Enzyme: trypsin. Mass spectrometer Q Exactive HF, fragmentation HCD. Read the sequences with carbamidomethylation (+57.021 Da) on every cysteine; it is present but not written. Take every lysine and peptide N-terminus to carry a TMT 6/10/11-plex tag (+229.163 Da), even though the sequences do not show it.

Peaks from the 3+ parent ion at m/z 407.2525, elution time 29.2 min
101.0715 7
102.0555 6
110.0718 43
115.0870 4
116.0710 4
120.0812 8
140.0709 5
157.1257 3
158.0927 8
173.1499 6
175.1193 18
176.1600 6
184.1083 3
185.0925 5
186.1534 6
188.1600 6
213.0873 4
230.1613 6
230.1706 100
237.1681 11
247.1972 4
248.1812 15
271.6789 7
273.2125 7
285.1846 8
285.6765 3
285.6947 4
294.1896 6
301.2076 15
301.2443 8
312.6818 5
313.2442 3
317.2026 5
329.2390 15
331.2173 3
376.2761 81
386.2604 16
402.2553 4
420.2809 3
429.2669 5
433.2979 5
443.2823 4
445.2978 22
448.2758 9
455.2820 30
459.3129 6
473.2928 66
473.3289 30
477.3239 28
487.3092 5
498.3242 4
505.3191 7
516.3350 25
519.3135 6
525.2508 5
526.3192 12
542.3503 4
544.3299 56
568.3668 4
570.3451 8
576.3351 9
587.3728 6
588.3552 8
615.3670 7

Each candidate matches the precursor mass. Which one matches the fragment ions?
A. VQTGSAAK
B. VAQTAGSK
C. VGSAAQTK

(C)

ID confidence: firm, 99%
Interpreted peaks: 101.0715 [immonium Q], 230.1613 [y2-H2O^2], 230.1706 [tag ion], 294.1896 [y3-H2O^2], 301.2443 [a1], 329.2390 [b1], 376.2761 [y1], 386.2604 [b2], 445.2978 [a3], 455.2820 [b3-H2O], 459.3129 [y2-H2O], 473.2928 [b3], 477.3239 [y2], 516.3350 [a4], 526.3192 [b4-H2O], 544.3299 [b4], 587.3728 [y3-H2O], 588.3552 [y3-NH3], 615.3670 [b5]